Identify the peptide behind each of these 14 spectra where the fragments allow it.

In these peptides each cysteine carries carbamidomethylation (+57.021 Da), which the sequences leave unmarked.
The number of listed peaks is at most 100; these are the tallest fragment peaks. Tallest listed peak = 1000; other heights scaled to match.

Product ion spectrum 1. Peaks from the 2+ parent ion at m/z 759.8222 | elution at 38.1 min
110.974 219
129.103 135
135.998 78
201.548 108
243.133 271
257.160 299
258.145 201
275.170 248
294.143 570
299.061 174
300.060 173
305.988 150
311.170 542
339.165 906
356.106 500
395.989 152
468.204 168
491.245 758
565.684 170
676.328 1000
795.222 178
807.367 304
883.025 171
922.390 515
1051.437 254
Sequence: (pyro)-QNLEEDMGQSEQK (confident, 99%)
Identified fragments: y2 +QK at 275.170, y4 +SE at 491.245, y6 +GQ at 676.328, y7 +M at 807.367, y8 +D at 922.390, y9 +E at 1051.437, b3 +(pyro)-QNL at 339.165, b4 +E at 468.204, y1-18 at 129.103, y2-18 at 257.160, y2-17 at 258.145, a3 at 311.170, int. LE at 243.133

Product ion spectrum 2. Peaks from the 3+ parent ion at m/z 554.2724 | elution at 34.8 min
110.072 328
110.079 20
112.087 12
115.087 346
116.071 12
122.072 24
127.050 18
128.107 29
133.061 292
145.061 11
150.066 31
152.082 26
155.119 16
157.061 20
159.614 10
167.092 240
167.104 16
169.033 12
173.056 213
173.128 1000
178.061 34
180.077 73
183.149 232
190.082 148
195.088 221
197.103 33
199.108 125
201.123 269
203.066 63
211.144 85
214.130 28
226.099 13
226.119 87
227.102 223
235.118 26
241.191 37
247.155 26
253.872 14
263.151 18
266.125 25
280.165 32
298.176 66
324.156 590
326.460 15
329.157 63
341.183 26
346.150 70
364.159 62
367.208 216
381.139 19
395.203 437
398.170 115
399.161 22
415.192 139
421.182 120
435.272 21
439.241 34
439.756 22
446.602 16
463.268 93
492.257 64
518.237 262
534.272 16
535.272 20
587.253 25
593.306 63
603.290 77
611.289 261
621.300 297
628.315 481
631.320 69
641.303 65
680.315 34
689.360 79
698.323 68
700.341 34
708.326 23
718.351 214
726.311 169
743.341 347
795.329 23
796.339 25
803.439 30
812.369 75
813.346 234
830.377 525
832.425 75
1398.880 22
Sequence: SLGHPEPLSN(deam)GRPQGN (confident, 99%)
Identified fragments: y1 +N at 133.061, y2 +G at 190.082, y4 +PQ at 415.192, y6 +GR at 628.315, y7 +N(deam) at 743.341, y8 +S at 830.377, b2 +SL at 201.123, b4 +GH at 395.203, b5 +P at 492.257, b6 +E at 621.300, b7 +P at 718.351, y2-17 at 173.056, y4-17 at 398.170, y6-17 at 611.289, y7-17 at 726.311, y8-18 at 812.369, y8-17 at 813.346, b6-18 at 603.290, b7-18 at 700.341, a2 at 173.128, a4 at 367.208, a6 at 593.306, int. GH-28 at 167.092, int. PL-28 at 183.149, int. GH at 195.088, int. PE-28 at 199.108, int. SN(deam) at 203.066, int. PL at 211.144, int. GR at 214.130, int. PQ at 226.119, int. PE at 227.102, int. HP at 235.118, int. PLS-18 at 280.165, int. PLS at 298.176, int. PEP at 324.156, int. N(deam)GR at 329.157, int. HPE-18 at 346.150, int. HPE at 364.159, int. GHPE at 421.182, int. GRPQ at 439.241, imm H at 110.072, imm R-17 at 112.087

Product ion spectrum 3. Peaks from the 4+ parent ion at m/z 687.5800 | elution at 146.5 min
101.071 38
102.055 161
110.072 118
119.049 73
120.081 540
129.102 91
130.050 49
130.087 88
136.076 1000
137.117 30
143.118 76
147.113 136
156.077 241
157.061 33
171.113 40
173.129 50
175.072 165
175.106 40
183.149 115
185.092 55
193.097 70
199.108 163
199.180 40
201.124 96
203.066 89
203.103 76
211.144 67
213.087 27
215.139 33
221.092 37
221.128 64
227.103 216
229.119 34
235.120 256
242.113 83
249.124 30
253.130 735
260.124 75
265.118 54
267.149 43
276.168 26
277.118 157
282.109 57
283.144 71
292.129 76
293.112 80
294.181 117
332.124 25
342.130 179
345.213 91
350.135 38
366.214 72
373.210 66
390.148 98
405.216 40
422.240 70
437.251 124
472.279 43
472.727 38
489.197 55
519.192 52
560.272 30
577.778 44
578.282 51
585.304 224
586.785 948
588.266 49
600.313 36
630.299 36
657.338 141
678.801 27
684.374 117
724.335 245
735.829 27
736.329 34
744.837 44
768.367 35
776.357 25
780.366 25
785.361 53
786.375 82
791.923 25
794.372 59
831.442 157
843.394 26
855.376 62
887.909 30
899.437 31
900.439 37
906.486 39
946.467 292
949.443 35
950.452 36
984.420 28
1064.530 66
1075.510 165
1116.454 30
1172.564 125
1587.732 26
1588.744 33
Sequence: MLAM(ox)LSTPVAEGRDSPEDFVYQFK (leaning, 65%); or M(ox)LAMLSTPVAEGRDSPEDFVYQFK (doubtful, 20%)
Identified fragments under the best match: y1 +K at 147.113, y2 +F at 294.181, y3 +Q at 422.240, y4 +Y at 585.304, y5 +V at 684.374, y6 +F at 831.442, y7 +D at 946.467, y8 +E at 1075.510, y9 +P at 1172.564, y9^2 at 586.785, y10^2 +S at 630.299, y13 +GRD at 1587.732, y13^2 at 794.372, y1-18 at 129.102, y1-17 at 130.087, y2-18 at 276.168, y3-17 at 405.216, y9-18^2 at 577.778, int. VA-28 at 143.118, int. VA at 171.113, int. LS-28 at 173.129, int. DS-28 at 175.072, int. SP at 185.092, int. TP at 199.108, int. LS at 201.124, int. DS at 203.066, int. PE at 227.103, int. YQ at 292.129, int. PED at 342.130, int. PEDF at 489.197, int. PEDFV at 588.266, imm Q at 101.071, imm E at 102.055, imm F at 120.081, imm Y at 136.076, y9-18^2 M+1 at 578.282, y13 M+1 at 1588.744

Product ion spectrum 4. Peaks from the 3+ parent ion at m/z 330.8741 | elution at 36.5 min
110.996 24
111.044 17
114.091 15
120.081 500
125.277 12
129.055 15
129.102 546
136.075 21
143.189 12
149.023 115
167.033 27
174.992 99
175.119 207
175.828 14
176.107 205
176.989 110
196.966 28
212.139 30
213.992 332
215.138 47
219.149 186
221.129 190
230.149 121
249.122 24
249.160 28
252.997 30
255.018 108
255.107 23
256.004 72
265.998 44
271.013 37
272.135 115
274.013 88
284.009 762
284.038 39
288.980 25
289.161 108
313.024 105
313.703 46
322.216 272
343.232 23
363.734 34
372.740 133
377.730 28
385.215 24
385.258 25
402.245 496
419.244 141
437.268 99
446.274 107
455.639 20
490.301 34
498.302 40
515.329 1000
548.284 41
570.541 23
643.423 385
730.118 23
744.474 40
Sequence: VFTKLINR (confident, 99%)
Identified fragments: y1 +R at 175.119, y2 +N at 289.161, y3 +I at 402.245, y4 +L at 515.329, y5 +K at 643.423, y5^2 at 322.216, y6 +T at 744.474, y6^2 at 372.740, y7^2 +F at 446.274, y2-17 at 272.135, y3-17 at 385.215, y4-17 at 498.302, y5-17^2 at 313.703, y6-18^2 at 363.734, y7-18^2 at 437.268, a2 at 219.149, int. TK-18 at 212.139, int. FT-28 at 221.129, int. TK at 230.149, int. FT at 249.122, int. TKL at 343.232, int. FTKL at 490.301, imm F at 120.081

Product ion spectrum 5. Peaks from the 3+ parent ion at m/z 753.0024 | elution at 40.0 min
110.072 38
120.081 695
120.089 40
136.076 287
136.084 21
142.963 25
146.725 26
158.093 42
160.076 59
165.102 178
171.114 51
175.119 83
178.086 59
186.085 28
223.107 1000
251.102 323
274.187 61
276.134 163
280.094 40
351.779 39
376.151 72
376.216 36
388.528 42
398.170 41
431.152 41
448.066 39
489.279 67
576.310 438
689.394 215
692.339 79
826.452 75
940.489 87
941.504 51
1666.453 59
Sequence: SYFQNAQM(ox)SEDNHLSNTVR (confident, 99%)
Identified fragments: y1 +R at 175.119, y2 +V at 274.187, y4 +NT at 489.279, y5 +S at 576.310, y6 +L at 689.394, y7 +H at 826.452, y8 +N at 940.489, b2 +SY at 251.102, b3 +F at 398.170, y1-17 at 158.093, a2 at 223.107, int. NA at 186.085, int. FQ at 276.134, imm H at 110.072, imm F at 120.081, imm Y at 136.076

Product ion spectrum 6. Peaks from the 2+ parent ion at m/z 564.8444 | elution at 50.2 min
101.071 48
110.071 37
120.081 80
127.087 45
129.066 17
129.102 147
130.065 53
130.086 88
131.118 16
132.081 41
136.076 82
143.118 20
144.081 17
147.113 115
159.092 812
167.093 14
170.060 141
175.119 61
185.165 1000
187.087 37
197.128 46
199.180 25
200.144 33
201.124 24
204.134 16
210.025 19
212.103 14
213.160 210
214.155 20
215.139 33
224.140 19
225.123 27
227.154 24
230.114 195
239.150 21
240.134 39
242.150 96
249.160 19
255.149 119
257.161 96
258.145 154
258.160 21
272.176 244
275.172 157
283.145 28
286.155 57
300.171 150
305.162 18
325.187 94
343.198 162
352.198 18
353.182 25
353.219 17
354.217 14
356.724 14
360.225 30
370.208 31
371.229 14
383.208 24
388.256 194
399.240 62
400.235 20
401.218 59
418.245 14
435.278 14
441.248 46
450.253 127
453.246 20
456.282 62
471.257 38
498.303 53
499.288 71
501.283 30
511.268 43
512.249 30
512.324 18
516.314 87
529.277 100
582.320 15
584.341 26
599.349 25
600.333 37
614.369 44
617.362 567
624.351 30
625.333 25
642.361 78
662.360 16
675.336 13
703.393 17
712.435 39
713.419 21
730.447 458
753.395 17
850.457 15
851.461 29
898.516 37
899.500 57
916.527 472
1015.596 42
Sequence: LVWLTQLQK (confident, 99%)
Identified fragments: y1 +K at 147.113, y2 +Q at 275.172, y3 +L at 388.256, y4 +Q at 516.314, y5 +T at 617.362, y6 +L at 730.447, y7 +W at 916.527, y8 +V at 1015.596, b2 +LV at 213.160, b3 +W at 399.240, b4 +L at 512.324, y1-18 at 129.102, y1-17 at 130.086, y2-18 at 257.161, y2-17 at 258.145, y3-17 at 371.229, y4-18 at 498.303, y4-17 at 499.288, y5-18 at 599.349, y5-17 at 600.333, y6-18 at 712.435, y6-17 at 713.419, y6-18^2 at 356.724, y7-18 at 898.516, y7-17 at 899.500, y7-17^2 at 450.253, a2 at 185.165, int. LT-18 at 197.128, int. TQ-18 at 212.103, int. QL-28 at 214.155, int. LT at 215.139, int. TQ at 230.114, int. QL at 242.150, int. VW-28 at 258.160, int. WL-28 at 272.176, int. VW at 286.155, int. WL at 300.171, int. LTQ-18 at 325.187, int. LTQ at 343.198, int. QLQ at 370.208, int. WLT-18 at 383.208, int. WLT at 401.218, int. LTQL at 456.282, int. TQLQ at 471.257, int. WLTQ at 529.277, imm Q at 101.071, imm W at 159.092

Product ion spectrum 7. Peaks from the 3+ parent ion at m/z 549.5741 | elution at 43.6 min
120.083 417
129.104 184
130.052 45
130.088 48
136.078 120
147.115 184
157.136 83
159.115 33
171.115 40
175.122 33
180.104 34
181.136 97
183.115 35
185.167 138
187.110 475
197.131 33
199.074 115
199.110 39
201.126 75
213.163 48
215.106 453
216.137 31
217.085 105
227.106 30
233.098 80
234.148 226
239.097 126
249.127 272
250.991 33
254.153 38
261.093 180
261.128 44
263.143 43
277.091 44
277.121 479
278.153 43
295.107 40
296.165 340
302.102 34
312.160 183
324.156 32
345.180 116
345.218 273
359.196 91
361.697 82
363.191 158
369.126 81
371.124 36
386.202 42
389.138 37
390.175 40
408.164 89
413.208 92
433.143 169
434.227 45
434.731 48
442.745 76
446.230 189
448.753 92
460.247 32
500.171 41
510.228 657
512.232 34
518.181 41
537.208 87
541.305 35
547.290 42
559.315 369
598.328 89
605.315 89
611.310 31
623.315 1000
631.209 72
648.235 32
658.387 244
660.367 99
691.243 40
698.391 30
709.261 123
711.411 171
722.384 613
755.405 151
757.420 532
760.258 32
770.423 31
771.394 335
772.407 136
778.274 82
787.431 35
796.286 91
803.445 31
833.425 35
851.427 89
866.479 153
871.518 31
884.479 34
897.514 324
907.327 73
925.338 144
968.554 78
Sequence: FEMEGDSEVIM(ox)ESK (confident, 99%)
Identified fragments: y1 +K at 147.115, y2 +S at 234.148, y3 +E at 363.191, y4 +M(ox) at 510.228, y5 +I at 623.315, y5^2 at 312.160, y6 +V at 722.384, y6^2 at 361.697, y7 +E at 851.427, b2 +FE at 277.121, b3 +M at 408.164, b4 +E at 537.208, b6 +GD at 709.261, b7 +S at 796.286, b8 +E at 925.338, y1-18 at 129.104, y1-17 at 130.088, y2-18 at 216.137, y3-18 at 345.180, y4-64 at 446.230, y5-64 at 559.315, y6-64 at 658.387, y7-64 at 787.431, y7-18 at 833.425, b6-18 at 691.243, b7-18 at 778.274, b8-18 at 907.327, a2 at 249.127, int. EGD at 302.102, int. IM(ox)E at 390.175, int. MEGD at 433.143, imm F at 120.083

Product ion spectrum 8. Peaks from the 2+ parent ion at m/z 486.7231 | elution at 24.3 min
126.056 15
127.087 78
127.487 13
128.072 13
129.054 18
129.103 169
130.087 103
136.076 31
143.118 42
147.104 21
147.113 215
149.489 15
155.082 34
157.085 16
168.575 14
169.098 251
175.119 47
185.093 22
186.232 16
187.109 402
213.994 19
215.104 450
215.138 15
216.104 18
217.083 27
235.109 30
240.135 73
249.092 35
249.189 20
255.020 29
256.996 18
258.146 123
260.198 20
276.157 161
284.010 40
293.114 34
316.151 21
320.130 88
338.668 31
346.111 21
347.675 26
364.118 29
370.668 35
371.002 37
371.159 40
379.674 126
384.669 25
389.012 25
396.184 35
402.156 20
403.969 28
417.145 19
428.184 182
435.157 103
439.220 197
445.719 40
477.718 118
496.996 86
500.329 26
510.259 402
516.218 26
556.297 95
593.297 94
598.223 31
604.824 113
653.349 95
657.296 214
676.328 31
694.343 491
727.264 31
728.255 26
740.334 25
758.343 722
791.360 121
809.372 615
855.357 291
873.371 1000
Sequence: VDTM(ox)AYEK (confident, 99%)
Identified fragments: y1 +K at 147.113, y2 +E at 276.157, y3 +Y at 439.220, y4 +A at 510.259, y5 +M(ox) at 657.296, y6 +T at 758.343, y6^2 at 379.674, y7 +D at 873.371, b2 +VD at 215.104, b3 +T at 316.151, y1-18 at 129.103, y1-17 at 130.087, y2-18 at 258.146, y5-64 at 593.297, y6-64 at 694.343, y6-18 at 740.334, y6-64^2 at 347.675, y6-18^2 at 370.668, y6-17^2 at 371.159, y7-64 at 809.372, y7-18 at 855.357, y7-18^2 at 428.184, b5-18 at 516.218, a2 at 187.109, precursor-18^2 at 477.718, int. DT at 217.083, int. AY at 235.109, int. TM(ox) at 249.092, int. YE at 293.114, int. TM(ox)A at 320.130, int. DTM(ox)-18 at 346.111, int. DTM(ox) at 364.118, int. DTM(ox)A at 435.157, imm Y at 136.076

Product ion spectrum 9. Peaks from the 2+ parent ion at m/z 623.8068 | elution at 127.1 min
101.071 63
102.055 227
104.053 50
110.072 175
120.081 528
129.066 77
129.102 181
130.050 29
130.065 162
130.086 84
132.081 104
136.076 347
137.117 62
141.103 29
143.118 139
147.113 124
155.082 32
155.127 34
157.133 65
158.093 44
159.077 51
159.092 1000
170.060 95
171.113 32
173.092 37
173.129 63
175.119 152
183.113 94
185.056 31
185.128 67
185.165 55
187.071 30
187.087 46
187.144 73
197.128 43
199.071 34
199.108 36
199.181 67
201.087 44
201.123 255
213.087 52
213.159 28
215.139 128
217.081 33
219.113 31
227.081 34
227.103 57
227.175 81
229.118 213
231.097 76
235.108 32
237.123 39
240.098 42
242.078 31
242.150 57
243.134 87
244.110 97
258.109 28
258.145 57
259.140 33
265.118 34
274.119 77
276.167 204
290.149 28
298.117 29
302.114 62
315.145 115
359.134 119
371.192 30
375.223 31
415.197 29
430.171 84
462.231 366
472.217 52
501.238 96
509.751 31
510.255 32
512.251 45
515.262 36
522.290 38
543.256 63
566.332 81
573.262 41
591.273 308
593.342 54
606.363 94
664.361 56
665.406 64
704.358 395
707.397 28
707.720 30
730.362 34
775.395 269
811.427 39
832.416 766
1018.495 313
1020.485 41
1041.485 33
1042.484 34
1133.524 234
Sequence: IDWGALEGETR (confident, 99%)
Identified fragments: y1 +R at 175.119, y2 +T at 276.167, y4 +GE at 462.231, y5 +E at 591.273, y6 +L at 704.358, y7 +A at 775.395, y8 +G at 832.416, y9 +W at 1018.495, y9^2 at 509.751, y10 +D at 1133.524, b2 +ID at 229.118, b3 +W at 415.197, b4 +G at 472.217, b5 +A at 543.256, y1-17 at 158.093, y2-17 at 259.140, y5-18 at 573.262, y9-17^2 at 501.238, a2 at 201.123, a5 at 515.262, int. GA-28 at 101.071, int. GA at 129.066, int. AL-28 at 157.133, int. EG-28 at 159.077, int. AL at 185.128, int. EG at 187.071, int. ET-18 at 213.087, int. LE-28 at 215.139, int. ET at 231.097, int. GAL at 242.150, int. LE at 243.134, int. WG at 244.110, int. DW-28 at 274.119, int. DW at 302.114, int. WGA at 315.145, int. DWG at 359.134, int. GALE at 371.192, int. DWGA at 430.171, imm E at 102.055, imm W at 159.092, y9^2 M+1 at 510.255

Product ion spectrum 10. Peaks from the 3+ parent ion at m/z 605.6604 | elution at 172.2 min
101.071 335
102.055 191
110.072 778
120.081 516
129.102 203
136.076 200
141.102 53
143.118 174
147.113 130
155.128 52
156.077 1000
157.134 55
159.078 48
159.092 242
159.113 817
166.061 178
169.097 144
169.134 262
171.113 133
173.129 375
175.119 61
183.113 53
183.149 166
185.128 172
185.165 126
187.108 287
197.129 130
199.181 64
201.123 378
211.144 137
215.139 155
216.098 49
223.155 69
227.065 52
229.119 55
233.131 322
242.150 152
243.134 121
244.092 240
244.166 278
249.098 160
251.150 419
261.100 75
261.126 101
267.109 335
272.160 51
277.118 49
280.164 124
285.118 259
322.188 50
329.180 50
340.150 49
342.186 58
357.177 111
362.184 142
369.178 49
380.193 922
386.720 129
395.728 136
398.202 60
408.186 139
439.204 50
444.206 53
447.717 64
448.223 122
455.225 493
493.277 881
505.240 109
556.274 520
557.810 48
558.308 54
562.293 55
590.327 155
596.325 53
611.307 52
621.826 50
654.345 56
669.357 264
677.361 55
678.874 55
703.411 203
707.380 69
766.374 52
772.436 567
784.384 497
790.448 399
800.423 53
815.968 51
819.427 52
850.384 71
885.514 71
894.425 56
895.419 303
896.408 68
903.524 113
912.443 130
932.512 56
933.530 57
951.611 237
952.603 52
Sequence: IHELPLSLQDLTGLEH (confident, 99%)
Identified fragments: y1 +H at 156.077, y2 +E at 285.118, y3 +L at 398.202, y4 +G at 455.225, y5 +T at 556.274, y6 +L at 669.357, y7 +D at 784.384, y8 +Q at 912.443, b2 +IH at 251.150, b3 +E at 380.193, b4 +L at 493.277, b5 +P at 590.327, b6 +L at 703.411, b7 +S at 790.448, b7^2 at 395.728, b8 +L at 903.524, y2-18 at 267.109, y7-18 at 766.374, y8-18 at 894.425, y8-17 at 895.419, y8-18^2 at 447.717, b3-18 at 362.184, b7-18 at 772.436, b7-18^2 at 386.720, b8-18 at 885.514, a2 at 223.155, int. GL-28 at 143.118, int. TG at 159.078, int. GL at 171.113, int. LS-28 at 173.129, int. LS-18 at 183.113, int. LP-28 at 183.149, int. LT-18 at 197.129, int. LS at 201.123, int. LP at 211.144, int. LT at 215.139, int. QD-28 at 216.098, int. DL at 229.119, int. LQ at 242.150, int. EL at 243.134, int. QD at 244.092, int. LTG at 272.160, int. SLQ at 329.180, int. LQD at 357.177, int. SLQD at 444.206, int. PLSLQD at 654.345, imm Q at 101.071, imm E at 102.055, imm H at 110.072

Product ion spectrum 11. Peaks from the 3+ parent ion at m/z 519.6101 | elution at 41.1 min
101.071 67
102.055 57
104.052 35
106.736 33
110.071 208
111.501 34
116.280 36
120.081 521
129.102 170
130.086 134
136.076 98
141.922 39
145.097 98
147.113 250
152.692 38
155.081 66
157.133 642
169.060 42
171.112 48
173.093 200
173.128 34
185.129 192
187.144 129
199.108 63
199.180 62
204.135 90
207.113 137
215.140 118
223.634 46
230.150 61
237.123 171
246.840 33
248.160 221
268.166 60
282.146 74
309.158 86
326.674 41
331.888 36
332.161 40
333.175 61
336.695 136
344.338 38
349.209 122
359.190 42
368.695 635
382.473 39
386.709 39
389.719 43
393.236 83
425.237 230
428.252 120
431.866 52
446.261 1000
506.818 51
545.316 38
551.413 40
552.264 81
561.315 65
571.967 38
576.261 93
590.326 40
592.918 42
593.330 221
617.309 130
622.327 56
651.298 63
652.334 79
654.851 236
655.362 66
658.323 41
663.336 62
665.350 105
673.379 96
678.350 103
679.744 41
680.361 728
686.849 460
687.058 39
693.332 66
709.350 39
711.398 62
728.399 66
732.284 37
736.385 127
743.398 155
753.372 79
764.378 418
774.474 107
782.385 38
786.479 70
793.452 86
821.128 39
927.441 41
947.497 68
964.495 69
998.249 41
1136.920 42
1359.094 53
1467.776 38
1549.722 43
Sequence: ALERM(ox)FLSFPTTK (confident, 99%)
Identified fragments: y1 +K at 147.113, y2 +T at 248.160, y3 +T at 349.209, y4 +P at 446.261, y4^2 at 223.634, y5 +F at 593.330, y6 +S at 680.361, y7 +L at 793.452, y10^2 +RM(ox)F at 622.327, y11^2 +E at 686.849, y12^2 +L at 743.398, b2 +AL at 185.129, b5 +ERM(ox) at 617.309, b5^2 at 309.158, b6 +F at 764.378, b8 +LS at 964.495, y1-18 at 129.102, y1-17 at 130.086, y2-18 at 230.150, y4-18 at 428.252, y6-17 at 663.336, y11-64^2 at 654.851, y12-18 at 1467.776, y12-64^2 at 711.398, a2 at 157.133, a6 at 736.385, int. PT-28 at 171.112, int. PT at 199.108, int. SFP at 332.161, imm E at 102.055, imm M at 104.052, imm F at 120.081

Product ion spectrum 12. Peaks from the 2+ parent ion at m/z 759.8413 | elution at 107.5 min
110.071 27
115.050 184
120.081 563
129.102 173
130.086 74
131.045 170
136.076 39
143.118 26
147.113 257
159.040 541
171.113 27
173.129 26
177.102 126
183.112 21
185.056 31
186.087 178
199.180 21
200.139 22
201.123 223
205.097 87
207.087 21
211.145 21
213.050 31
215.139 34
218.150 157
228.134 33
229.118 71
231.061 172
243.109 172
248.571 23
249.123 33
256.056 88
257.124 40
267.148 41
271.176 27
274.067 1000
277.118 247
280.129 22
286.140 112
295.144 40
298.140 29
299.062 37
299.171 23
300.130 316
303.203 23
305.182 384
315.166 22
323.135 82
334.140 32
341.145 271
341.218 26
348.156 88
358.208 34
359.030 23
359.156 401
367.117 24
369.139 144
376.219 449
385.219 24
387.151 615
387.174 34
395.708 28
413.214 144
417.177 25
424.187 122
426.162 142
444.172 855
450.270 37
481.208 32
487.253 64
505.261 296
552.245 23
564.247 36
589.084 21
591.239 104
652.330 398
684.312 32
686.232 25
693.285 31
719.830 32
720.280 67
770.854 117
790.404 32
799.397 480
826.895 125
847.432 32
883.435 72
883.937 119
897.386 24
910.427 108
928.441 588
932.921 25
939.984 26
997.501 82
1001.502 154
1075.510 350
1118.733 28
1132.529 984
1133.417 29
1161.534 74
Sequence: (carb)-DDLGFEFFEASAK (confident, 99%)
Identified fragments: y1 +K at 147.113, y2 +A at 218.150, y3 +S at 305.182, y4 +A at 376.219, y5 +E at 505.261, y6 +F at 652.330, y7 +F at 799.397, y8 +E at 928.441, y9 +F at 1075.510, y10 +G at 1132.529, b1 +(carb)-D at 159.040, b2 +D at 274.067, b3 +L at 387.151, b4 +G at 444.172, b5 +F at 591.239, b6 +E at 720.280, y1-18 at 129.102, y1-17 at 130.086, y2-18 at 200.139, y2-17 at 201.123, y4-18 at 358.208, y5-18 at 487.253, y8-18 at 910.427, b2-18 at 256.056, b3-18 at 369.139, b4-18 at 426.162, a1 at 131.045, a3 at 359.156, int. LG-28 at 143.118, int. LG at 171.113, int. GF-28 at 177.102, int. GF at 205.097, int. DL at 229.118, int. FE-28 at 249.123, int. FF-28 at 267.148, int. FE at 277.118, int. DLG at 286.140, int. FF at 295.144, int. GFE at 334.140, int. FEA at 348.156, int. FEF at 424.187, int. GFEF at 481.208, imm F at 120.081

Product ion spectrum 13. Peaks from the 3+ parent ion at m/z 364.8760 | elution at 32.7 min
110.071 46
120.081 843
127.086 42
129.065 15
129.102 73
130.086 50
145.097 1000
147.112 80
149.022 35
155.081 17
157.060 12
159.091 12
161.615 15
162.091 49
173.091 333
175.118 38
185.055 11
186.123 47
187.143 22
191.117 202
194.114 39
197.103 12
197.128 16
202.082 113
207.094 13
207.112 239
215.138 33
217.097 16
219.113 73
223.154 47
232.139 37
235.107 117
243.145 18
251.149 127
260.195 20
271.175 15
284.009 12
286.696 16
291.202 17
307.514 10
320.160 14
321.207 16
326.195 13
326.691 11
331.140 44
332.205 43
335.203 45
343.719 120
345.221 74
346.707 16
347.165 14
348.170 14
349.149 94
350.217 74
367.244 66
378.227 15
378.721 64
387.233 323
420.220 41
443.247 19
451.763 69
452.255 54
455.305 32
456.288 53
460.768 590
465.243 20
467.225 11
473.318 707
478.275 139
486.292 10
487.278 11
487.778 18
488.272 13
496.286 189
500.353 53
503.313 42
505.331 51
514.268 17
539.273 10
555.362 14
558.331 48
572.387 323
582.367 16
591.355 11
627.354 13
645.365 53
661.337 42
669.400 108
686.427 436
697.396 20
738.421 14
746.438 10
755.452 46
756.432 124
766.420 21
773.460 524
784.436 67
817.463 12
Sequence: TAFSNVGRKI (confident, 99%)
Identified fragments: y2 +KI at 260.195, y4 +GR at 473.318, y5 +V at 572.387, y5^2 at 286.696, y6 +N at 686.427, y6^2 at 343.719, y7 +S at 773.460, y7^2 at 387.233, y8^2 +F at 460.768, y8^3 at 307.514, y9^2 +A at 496.286, b2 +TA at 173.091, b3 +F at 320.160, y4-18 at 455.305, y4-17 at 456.288, y5-17 at 555.362, y6-17 at 669.400, y6-17^2 at 335.203, y7-18 at 755.452, y7-17 at 756.432, y7-18^2 at 378.227, y7-17^2 at 378.721, y8-18^2 at 451.763, y8-17^2 at 452.255, y9-18^2 at 487.278, y9-17^2 at 487.778, b2-18 at 155.081, a2 at 145.097, int. AF-28 at 191.117, int. SN at 202.082, int. FS-28 at 207.112, int. FS-18 at 217.097, int. AF at 219.113, int. FS at 235.107, int. FSN-18 at 331.140, int. FSN at 349.149, imm F at 120.081

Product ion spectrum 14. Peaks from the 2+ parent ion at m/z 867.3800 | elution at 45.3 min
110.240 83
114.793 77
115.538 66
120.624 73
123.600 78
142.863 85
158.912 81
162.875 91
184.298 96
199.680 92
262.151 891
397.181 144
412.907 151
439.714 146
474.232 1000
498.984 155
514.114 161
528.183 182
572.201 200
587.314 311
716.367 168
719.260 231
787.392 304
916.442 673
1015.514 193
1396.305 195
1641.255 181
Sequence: (ac)-MEGTEEVEAELPDSR (confident, 99%)
Identified fragments: y2 +SR at 262.151, y4 +PD at 474.232, y5 +L at 587.314, y6 +E at 716.367, y7 +A at 787.392, y8 +E at 916.442, y9 +V at 1015.514, b6 at 719.260, b5-18 at 572.201

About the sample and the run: Organism of origin: Homo sapiens. Fragmentation | HCD.